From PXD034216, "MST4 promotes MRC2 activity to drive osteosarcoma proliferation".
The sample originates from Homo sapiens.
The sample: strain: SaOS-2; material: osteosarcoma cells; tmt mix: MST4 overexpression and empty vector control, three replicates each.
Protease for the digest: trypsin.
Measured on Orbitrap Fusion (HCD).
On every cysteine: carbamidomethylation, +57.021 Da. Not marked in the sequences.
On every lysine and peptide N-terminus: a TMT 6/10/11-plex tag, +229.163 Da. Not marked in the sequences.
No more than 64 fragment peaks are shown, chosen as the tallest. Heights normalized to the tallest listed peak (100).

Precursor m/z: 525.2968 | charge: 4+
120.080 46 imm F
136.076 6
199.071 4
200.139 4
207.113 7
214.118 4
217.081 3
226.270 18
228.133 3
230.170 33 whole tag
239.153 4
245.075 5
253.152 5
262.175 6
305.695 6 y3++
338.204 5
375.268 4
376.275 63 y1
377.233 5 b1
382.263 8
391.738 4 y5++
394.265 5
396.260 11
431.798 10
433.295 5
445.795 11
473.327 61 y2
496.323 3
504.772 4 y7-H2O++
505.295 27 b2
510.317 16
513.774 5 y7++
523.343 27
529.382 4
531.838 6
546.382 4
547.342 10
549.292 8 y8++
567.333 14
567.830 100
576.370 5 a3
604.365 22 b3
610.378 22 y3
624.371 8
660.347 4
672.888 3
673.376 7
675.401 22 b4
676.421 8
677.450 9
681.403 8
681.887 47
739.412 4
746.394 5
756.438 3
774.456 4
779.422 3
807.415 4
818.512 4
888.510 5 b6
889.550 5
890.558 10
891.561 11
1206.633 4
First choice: FQVAVNLAEDTAHPK
Chance of being right: 99%
PTMs: only the fixed ones
Error: -2.1 ppm
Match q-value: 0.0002
Protein: E3 ubiquitin-protein ligase TRIM4 (TRIM4, Q9C037)
Protein's organism: Homo sapiens
Order not fixed by the main ion series: V5-N6, E9-D10, T11-A12